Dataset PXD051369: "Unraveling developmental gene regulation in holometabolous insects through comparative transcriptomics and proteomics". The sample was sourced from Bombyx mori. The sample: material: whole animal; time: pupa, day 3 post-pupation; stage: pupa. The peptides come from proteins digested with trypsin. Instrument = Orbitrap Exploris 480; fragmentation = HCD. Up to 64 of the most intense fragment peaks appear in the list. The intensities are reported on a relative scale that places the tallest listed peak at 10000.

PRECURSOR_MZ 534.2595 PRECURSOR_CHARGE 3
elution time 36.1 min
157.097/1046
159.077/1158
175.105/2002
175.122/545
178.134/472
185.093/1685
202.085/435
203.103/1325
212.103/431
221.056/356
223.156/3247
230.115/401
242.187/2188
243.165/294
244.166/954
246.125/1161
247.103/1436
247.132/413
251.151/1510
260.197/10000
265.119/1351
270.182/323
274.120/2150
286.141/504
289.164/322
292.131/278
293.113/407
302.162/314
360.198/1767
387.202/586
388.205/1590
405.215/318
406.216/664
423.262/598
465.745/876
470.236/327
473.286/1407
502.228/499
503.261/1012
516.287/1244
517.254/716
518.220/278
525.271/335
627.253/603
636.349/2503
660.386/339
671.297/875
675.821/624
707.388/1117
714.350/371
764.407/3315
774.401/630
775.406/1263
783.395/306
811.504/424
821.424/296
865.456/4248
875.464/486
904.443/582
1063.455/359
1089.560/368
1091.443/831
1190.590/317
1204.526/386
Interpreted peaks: 223.16 [a2+], 242.19 [y2-H2O+], 251.15 [b2+], 260.20 [y2+], 387.20 [int(RTE)], 502.23 [int(DRTE)], 627.25 [b5+], 671.30 [b11++], 675.82 [y11++], 875.46 [y7+], 1089.56 [y9+], 1190.59 [y10+]
Likeliest peptide: HIC(cam)TDVNDRTELK (prob. 90%)
Mods: carbamidomethylation on C3
Precursor mass error: -6.8 ppm
Cleavages seen: 6 of 12
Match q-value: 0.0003